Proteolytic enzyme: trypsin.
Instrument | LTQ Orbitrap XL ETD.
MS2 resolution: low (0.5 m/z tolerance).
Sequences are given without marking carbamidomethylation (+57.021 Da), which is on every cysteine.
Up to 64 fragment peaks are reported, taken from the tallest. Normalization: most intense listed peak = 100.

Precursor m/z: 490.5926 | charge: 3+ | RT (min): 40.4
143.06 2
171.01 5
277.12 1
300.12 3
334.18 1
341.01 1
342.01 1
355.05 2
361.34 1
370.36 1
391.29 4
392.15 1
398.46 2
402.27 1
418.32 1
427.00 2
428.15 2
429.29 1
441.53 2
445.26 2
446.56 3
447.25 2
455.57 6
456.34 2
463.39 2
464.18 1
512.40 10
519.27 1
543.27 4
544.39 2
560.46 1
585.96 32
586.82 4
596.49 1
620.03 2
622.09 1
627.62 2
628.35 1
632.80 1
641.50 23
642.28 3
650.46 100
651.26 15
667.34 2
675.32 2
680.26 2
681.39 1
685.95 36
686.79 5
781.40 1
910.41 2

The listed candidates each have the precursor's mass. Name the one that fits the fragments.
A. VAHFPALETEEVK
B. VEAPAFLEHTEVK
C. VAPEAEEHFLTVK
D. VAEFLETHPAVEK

D, VAEFLETHPAVEK.

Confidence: 0.99
Fragment matches: b2 171.01; b3 300.12; y7²⁺ 391.29; b4 447.25; y9²⁺ 512.40; y5 543.27; y5 iso1 544.39; y10²⁺ 585.96; y11-H2O²⁺ 641.50; y11²⁺ 650.46; y12²⁺ 685.95